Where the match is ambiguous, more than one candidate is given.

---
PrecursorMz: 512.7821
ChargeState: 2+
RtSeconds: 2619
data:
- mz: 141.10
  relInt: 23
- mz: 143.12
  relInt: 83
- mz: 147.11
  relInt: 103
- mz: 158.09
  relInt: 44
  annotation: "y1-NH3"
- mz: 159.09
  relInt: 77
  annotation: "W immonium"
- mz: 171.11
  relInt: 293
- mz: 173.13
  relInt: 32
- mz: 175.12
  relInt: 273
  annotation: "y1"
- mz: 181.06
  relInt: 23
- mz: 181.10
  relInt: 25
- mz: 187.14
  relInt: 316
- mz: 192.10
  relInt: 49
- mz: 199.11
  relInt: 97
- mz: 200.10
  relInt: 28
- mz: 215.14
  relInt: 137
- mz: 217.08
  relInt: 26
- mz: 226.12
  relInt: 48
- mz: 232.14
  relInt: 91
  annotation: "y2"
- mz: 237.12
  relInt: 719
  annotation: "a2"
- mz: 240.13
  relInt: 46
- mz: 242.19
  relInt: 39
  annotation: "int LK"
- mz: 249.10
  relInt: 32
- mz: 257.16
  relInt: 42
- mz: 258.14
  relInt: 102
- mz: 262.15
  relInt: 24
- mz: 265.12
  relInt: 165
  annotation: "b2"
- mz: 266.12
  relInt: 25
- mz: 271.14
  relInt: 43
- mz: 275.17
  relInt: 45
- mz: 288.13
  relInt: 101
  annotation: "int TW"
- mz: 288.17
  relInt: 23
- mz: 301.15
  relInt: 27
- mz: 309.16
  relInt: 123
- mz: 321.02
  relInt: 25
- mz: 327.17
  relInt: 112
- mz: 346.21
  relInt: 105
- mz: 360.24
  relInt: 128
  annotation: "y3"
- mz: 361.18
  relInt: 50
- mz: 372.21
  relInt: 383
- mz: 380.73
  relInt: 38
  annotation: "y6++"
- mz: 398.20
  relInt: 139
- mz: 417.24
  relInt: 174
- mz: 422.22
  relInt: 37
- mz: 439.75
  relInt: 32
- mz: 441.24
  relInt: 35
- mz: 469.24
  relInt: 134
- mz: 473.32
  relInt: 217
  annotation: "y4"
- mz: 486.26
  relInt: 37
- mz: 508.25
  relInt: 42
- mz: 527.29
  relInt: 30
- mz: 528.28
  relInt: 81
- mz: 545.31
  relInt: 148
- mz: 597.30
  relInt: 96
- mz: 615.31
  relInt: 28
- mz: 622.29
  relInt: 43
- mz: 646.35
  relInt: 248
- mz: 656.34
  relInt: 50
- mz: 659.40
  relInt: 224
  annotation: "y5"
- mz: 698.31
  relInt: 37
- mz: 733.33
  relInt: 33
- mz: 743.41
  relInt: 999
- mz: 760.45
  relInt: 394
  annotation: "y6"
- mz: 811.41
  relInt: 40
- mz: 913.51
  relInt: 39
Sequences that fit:
  TYTWLKGR (prob. 99%)
Chemical formula: C48H73N13O12
Mass error: -0.5 ppm
Matched intensity: 33%
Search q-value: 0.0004
Precursor neutral mass: 1023.550 Da

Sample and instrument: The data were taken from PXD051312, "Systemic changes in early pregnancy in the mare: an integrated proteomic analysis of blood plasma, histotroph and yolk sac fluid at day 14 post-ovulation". Organism of origin: Equus caballus. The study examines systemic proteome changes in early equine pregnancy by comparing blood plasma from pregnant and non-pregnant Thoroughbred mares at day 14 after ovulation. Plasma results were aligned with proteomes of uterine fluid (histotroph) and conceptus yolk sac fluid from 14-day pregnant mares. Digestion: trypsin. Fragmentation method: HCD.